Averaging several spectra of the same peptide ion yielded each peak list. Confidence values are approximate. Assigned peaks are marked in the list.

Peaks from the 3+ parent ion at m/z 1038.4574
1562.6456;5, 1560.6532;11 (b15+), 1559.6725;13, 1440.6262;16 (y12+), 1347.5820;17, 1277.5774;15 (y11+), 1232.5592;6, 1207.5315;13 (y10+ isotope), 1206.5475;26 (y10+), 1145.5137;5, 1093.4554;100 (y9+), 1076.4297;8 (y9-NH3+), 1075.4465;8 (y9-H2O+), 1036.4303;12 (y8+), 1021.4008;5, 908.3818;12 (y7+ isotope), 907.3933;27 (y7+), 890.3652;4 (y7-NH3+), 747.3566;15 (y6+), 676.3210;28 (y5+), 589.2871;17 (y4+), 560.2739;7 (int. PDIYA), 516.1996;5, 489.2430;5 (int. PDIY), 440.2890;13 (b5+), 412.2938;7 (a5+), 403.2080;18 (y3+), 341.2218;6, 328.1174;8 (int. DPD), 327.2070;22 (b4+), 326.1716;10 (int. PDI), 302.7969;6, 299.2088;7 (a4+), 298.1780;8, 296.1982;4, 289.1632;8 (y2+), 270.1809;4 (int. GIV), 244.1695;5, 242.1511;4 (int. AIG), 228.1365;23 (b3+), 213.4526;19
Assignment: GGIVIN[Deamidated]DSC[Carbamidomethyl]QTSDPDIYAIGEC[Carbamidomethyl]ASWNNR
Chance of being right: 99%
Modified residues: deamidation on N6, carbamidomethylation on C9 and carbamidomethylation on C22 | Explained intensity: 81%

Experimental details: Sample species: Escherichia coli. Precursors were fragmented using HCD.